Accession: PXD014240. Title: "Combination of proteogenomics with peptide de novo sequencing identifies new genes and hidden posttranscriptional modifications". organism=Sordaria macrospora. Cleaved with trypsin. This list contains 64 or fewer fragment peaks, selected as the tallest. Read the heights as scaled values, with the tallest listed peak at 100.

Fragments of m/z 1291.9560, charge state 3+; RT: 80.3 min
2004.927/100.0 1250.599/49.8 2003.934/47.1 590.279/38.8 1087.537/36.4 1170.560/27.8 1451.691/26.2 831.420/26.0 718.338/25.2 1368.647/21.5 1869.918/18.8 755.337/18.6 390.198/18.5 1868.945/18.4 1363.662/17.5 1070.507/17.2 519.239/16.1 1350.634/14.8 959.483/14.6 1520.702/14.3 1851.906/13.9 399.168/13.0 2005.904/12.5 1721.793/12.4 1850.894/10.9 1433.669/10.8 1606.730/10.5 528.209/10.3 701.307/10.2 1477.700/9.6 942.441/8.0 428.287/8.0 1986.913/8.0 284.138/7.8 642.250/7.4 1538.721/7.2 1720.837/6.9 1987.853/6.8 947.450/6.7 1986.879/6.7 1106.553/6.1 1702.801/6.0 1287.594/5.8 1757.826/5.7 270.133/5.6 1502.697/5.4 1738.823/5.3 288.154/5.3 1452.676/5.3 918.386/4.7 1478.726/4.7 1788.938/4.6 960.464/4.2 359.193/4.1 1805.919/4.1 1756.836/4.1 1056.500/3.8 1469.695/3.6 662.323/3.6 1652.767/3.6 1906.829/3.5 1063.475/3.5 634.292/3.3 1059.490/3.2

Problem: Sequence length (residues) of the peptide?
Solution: Number of residues: 35.

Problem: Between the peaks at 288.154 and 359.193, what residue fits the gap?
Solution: Between the peaks lies a gap of 71.039, matching alanine (A), for which the residue mass is 71.037.

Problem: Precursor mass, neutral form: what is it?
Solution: 3872.846 Da, obtained as 3 × (m/z − 1.00728).

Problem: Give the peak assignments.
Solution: 390.198 y3 +NEK; 519.239 y4 +E; 590.279 y5 +A; 718.338 y6 +Q; 831.420 y7 +L; 959.483 y8 +Q; 1087.537 y9 +Q; 1250.599 y10 +Y; 1363.662 y11 +L; 1477.700 y12 +N; 1721.793 y14 +DE; 2004.927 y16 +PW; 1059.490 y17 2+ +L; 288.154 b3 +SSI; 359.193 b4 +A; 634.292 b7 +AGM[Oxidation]; 1056.500 b11; 1170.560 b12 +N; 1368.647 b14 +PT; 1469.695 b15 +T; 1756.836 b18 +SLS; 1869.918 b19 +L; 701.307 y6-NH3; 942.441 y8-NH3; 1070.507 y9-NH3; 1986.913 y16-H2O; 1106.553 b12-CH4SO; 1350.634 b14-H2O; 1451.691 b15-H2O; 1452.676 b15-NH3; 1538.721 b16-H2O; 1652.767 b17-NH3; 1738.823 b18-H2O; 1851.906 b19-H2O; 284.138 internal-PW; 399.168 internal-PWD; 528.209 internal-PWDE; 642.250 internal-PWDEN; 755.337 internal-PWDENL; 1757.826 b18 iso1

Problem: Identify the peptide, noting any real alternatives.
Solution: SSIAAGM[Oxidation]IATHNPTTSLSLPWDENLYQQLQAENEK, 99%

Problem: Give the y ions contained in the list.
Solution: y3, y4, y5, y6, y7, y8, y9, y10, y11, y12, y14, y16 and y17.

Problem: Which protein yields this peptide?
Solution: PCI domain-containing protein (SMACR_06143, A0A8S8ZEF2), residues 83 to 117.

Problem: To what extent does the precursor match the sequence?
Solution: That is an error of -1.7 ppm, since the calculated m/z is 1291.9582.